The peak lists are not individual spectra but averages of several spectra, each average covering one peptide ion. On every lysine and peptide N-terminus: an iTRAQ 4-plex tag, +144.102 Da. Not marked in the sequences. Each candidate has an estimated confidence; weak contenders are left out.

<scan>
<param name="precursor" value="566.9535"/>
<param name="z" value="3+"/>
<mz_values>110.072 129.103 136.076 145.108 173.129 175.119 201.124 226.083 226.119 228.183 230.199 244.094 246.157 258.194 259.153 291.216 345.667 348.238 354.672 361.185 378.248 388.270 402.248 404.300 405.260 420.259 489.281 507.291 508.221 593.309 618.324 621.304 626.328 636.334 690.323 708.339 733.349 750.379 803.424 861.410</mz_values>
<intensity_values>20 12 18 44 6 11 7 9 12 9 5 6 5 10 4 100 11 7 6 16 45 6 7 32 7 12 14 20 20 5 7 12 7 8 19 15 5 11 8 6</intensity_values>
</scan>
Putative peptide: TDM(ox)LSLQNEESK
Confidence: 0.99
Runners-up: none
Monoisotopic mass: 1697.8386 Da; Explained intensity: 65%; Stretches of unproven order: L6-Q7
Interpreted peaks: 145.108 (tag ion) | 173.129 (internal LS-CO) | 201.124 (internal LS) | 226.083 (internal NE-H2O) | 244.094 (internal NE) | 246.157 (b1) | 291.216 (y1) | 361.185 (b2) | 378.248 (y2) | 489.281 (y3-H2O) | 507.291 (y3) | 508.221 (b3) | 593.309 (a4) | 618.324 (y4-H2O) | 621.304 (b4) | 636.334 (y4) | 690.323 (b5-H2O) | 708.339 (b5) | 733.349 (y5-NH3) | 750.379 (y5) | 861.410 (y6-NH3)

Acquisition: This sample is of Plasmodium falciparum origin. Ion dissociation was performed by HCD.